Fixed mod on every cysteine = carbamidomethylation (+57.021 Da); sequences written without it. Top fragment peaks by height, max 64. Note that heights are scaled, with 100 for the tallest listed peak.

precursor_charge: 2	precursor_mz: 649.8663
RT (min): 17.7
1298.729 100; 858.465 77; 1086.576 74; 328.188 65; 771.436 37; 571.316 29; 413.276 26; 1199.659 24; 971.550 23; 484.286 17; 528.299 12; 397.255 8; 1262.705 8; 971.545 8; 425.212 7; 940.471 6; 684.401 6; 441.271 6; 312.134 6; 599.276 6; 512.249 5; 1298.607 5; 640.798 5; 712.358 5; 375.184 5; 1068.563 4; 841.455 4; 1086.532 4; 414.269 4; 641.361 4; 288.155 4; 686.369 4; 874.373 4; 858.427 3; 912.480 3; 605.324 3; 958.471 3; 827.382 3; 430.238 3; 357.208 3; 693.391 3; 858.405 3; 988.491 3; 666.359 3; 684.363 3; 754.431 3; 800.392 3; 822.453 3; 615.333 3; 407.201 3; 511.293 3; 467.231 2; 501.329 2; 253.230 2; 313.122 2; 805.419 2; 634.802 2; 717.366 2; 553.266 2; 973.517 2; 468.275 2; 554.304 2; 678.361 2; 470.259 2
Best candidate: VIDISSISSHLK
Confidence in the match: firm
Modified residues: none
Theoretical neutral mass: 1297.7242 Da
Precursor error: -4.7 ppm
Matched intensity: 77%
Bond coverage: 9 of 11
Protein match: 7-cyano-7-deazaguanine synthase (queC, B2UN88)
Position in protein: 62-73
Order not fixed by the main ion series: H10-K12
Fragment annotation: {"internal-ISS": 288.16, "b3": 328.19, "internal-SSIS": 375.18, "y3": 397.26, "a4": 413.28, "internal-ISSH": 425.21, "b4": 441.27, "y4": 484.29, "b5": 528.30, "y5": 571.32, "b6": 615.33, "y6": 684.40, "y7": 771.44, "y8": 858.47, "y9": 971.55, "y10-H2O": 1068.56, "y10": 1086.58, "y11": 1199.66, "prec": 1298.73}

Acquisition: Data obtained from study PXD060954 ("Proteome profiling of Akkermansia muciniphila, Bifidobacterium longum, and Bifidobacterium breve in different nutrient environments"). The sample was obtained from Akkermansia muciniphila ATCC BAA-835. Recorded for this sample: strain: ATCC BAA-835; treatment: monoculture; medium: BHI base medium; material: cell pellet; time: 24 h. Proteins were digested with trypsin. The measurements were made on timsTOF Pro.